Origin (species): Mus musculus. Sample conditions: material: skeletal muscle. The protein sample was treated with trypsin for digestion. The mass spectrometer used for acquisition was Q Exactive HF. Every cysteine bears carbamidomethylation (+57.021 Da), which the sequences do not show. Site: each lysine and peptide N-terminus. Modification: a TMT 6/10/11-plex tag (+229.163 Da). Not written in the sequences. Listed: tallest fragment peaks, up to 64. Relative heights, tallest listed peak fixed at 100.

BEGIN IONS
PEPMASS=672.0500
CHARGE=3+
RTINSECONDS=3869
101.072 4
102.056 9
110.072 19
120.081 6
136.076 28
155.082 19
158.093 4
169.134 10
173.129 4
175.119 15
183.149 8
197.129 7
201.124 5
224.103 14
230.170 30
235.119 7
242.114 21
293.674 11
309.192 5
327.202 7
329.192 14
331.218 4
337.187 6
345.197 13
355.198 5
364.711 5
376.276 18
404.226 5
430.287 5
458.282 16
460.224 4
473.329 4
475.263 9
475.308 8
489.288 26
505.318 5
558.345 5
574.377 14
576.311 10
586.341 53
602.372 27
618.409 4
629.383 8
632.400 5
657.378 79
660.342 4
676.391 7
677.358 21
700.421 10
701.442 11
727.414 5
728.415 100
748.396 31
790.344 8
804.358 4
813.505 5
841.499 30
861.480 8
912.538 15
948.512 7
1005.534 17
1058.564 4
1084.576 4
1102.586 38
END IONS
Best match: DLQAALAPGSLATTAAGTR
Match probability: 90%
Modified residues: only the fixed ones
Molecular formula: C83[13C]4H149N24[15N]O29
Precursor mass error: +11.1 ppm
Explained intensity: 67%
Protein match: GTP-binding protein RAD (Rrad, O88667)
Location: 46-64
Taxon: Mus musculus
Annotated peaks:
101.072  Q immonium
155.082  internal PG
158.093  y1-NH3
173.129  internal SL-CO
175.119  y1
201.124  internal SL
224.103  internal PGS-H2O
230.170  intact tag
242.114  internal PGS
327.202  internal AALA
345.197  b1
355.198  internal PGSL
404.226  y4
430.287  a2
458.282  b2
475.263  y5
558.345  a3
576.311  y6
586.341  b3
629.383  a4
657.378  b4
677.358  y7
700.421  a5
728.415  b5
748.396  y8
813.505  a6
841.499  b6
861.480  y9
912.538  b7
948.512  y10
1005.534  y11
1084.576  y12-H2O
1102.586  y12